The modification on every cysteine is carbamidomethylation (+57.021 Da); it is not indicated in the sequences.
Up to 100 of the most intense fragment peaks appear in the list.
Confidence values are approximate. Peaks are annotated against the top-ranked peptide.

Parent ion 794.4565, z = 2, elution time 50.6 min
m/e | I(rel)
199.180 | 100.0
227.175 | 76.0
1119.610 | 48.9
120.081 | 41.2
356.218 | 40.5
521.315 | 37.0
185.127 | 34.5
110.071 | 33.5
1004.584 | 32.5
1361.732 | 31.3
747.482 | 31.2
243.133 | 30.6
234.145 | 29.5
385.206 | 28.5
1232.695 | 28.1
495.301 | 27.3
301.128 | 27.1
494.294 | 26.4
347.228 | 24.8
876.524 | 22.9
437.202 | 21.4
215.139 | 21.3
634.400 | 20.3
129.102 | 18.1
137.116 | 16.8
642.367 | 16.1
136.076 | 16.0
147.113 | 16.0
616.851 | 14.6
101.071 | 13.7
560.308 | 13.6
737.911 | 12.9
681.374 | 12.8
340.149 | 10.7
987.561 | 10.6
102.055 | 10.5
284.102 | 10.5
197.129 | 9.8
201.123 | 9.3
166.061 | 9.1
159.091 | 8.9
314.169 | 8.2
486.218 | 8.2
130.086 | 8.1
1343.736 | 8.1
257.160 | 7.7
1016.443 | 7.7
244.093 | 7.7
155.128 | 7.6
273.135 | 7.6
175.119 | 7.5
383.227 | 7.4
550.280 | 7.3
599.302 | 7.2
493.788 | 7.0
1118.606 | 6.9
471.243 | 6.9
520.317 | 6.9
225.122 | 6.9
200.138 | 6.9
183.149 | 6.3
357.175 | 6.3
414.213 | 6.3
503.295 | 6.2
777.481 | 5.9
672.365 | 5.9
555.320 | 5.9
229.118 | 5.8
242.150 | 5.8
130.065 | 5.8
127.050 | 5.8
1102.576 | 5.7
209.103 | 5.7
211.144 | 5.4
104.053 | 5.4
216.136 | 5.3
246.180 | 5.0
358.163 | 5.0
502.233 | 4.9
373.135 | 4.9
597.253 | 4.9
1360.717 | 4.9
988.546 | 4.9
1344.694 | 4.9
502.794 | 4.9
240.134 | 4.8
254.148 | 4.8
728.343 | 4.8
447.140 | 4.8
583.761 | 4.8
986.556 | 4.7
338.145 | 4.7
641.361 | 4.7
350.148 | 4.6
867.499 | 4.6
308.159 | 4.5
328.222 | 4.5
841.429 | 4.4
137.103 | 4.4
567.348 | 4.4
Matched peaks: 185.127 y1, 314.169 y2, 385.206 y3, 521.315 y4, 634.400 y5, 747.482 y6, 876.524 y7, 1004.584 y8, 502.794 y8^2+, 1119.610 y9, 560.308 y9^2+, 1232.695 y10, 616.851 y10^2+, 1361.732 y11, 681.374 y11^2+, 737.911 y12^2+, 227.175 b2, 356.218 b3, 841.429 b7, 987.561 y8-NH3, 493.788 y8-H2O^2+, 1102.576 y9-NH3, 1343.736 y11-H2O, 672.365 y11-H2O^2+, 199.180 a2, 328.222 a3, 201.123 internal LD-CO, 215.139 internal LE-CO, 225.122 internal LE-H2O, 229.118 internal LD, 243.133 internal LE, 244.093 internal DQ, 340.149 internal ELD-H2O, 357.175 internal LDQ, 358.163 internal ELD, 373.135 internal DQE, 471.243 internal LELD, 486.218 internal ELDQ, 101.071 Q immonium, 102.055 E immonium, 503.295 y8^2+ 13C
Best candidate: ILELDQELIK(+8)AER(+10)
Probability: 99%
Modifications: a heavy SILAC label on K10 and a heavy SILAC label on R13; Precursor error: -0.9 ppm; Cleavages seen: 12 of 12; From protein: DNA repair protein RAD50 (RAD50, Q92878); Protein positions: 474-486; Organism: Homo sapiens; Measured neutral mass: 1586.898 Da

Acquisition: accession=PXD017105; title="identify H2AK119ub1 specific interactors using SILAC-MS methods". The origin of the sample is Homo sapiens. Conditions of this sample: strain: HEK293T; material: nuclear extract pull-down; extract: mononucleosome pull-down, in-gel digest; bait: H2AK119ub1 mononucleosome and unmodified H2A mononucleosome mixed. Protease: trypsin. Mass spectrometer: Q Exactive. Fragmentation method: HCD.